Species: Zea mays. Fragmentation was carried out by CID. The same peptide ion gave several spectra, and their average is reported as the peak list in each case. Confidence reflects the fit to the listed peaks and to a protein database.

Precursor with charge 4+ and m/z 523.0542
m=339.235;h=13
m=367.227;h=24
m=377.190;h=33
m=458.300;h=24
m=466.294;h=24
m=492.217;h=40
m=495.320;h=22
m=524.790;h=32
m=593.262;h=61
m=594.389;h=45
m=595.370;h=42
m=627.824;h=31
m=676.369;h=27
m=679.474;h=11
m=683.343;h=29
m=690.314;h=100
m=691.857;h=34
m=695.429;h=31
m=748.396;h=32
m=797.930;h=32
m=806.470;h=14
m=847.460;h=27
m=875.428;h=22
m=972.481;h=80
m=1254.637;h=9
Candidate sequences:
  KPGIVVIQGPKPGKPTDMAR | firm, 99%
Formula: C93H161N27O25S; Calculated monoisotopic mass: 2088.1878 Da; Share of listed intensity explained: 77%; Bond coverage: 11 of 19
Explained peaks: PGIV internal at 367.227; y3 at 377.190; PGIVV internal at 466.294; y4 at 492.217; b5 at 495.320; y5 at 593.262; b6 at 594.389; y12++ at 627.824; y13-NH3++ at 683.343; y6 at 690.314; y13++ at 691.857; y14++ at 748.396; y15++ at 797.930; y16++ at 847.460; y8 at 875.428; y9 at 972.481; y12 at 1254.637